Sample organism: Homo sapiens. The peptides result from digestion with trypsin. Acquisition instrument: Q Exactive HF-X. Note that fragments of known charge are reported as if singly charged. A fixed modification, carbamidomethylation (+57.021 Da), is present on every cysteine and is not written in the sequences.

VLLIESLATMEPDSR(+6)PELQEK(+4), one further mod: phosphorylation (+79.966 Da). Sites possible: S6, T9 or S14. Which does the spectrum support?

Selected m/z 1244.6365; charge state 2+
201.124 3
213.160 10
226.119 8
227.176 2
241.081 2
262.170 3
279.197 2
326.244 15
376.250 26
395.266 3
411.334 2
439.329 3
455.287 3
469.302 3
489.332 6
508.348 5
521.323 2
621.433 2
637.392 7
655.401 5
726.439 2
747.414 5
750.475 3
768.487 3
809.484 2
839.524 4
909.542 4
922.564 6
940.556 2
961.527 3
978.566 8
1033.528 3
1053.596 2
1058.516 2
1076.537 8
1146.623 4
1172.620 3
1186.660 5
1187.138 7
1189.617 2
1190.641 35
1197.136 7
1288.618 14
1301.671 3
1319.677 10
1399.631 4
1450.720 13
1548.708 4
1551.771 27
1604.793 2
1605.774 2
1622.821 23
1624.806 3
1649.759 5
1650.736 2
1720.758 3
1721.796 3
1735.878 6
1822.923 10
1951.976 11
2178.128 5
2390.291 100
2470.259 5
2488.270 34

y8 at 1076.537, y10 at 1288.618 and y12 at 1548.708 can be explained by S14 but not by T9. Compatible with b6 at 655.401, y8 at 1076.537 and y10 at 1288.618: S14. Not compatible: S6. The position is S14, as in VLLIESLATMEPDS(ph)R(+6)PELQEK(+4).

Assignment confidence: firm
Fragment matches:
SL internal	201.124
b2	213.160
LL internal	227.176
y2-H2O	262.170
b3	326.244
a4	411.334
b4	439.329
LLIE internal	469.302
y4	521.323
b6-H2O	637.392
b6	655.401
y6	747.414
b7-H2O	750.475
b7	768.487
b8	839.524
y7	909.542
b9-H2O	922.564
y8-H3PO4	978.566
b10-H2O	1053.596
y8-H2O	1058.516
y8	1076.537
y10-H3PO4	1190.641
y10	1288.618
y11-H3PO4	1319.677
y11-H2O	1399.631
y12-H3PO4	1450.720
y12	1548.708
y13-H3PO4	1551.771
y14-H3PO4	1622.821
y13	1649.759
y15-H3PO4	1735.878
y16-H3PO4	1822.923
y17-H3PO4	1951.976
y19-H3PO4	2178.128
p	2488.270